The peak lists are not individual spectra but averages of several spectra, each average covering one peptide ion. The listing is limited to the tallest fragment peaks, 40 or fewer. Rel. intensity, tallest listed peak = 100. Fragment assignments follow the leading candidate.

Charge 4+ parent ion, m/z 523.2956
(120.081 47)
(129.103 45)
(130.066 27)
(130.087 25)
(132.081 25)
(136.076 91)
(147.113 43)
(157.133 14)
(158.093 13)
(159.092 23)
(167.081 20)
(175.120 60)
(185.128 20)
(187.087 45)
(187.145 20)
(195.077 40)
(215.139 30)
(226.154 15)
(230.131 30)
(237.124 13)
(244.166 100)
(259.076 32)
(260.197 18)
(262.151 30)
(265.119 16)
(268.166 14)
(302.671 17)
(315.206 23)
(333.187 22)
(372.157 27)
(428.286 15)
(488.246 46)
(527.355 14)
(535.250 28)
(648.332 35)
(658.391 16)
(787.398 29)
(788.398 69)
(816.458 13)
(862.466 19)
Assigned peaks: 136.076 is immonium Y, 175.120 is y1, 648.332 is y6, 262.151 is y2, 535.250 is y5, 333.187 is y3, 185.128 is b2, 862.466 is y8, 157.133 is a2, 158.093 is y1-NH3
Best candidate: ALRPYLSDKLATLLSDASR [0.90]
Theoretical neutral mass: 2089.1532 Da
Cleavages seen: 7 of 18
Residues the ladder does not order: A1-L2, R3-A11, T12-L13, S15-D16

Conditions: This one is from Escherichia coli. Dissociation method: HCD.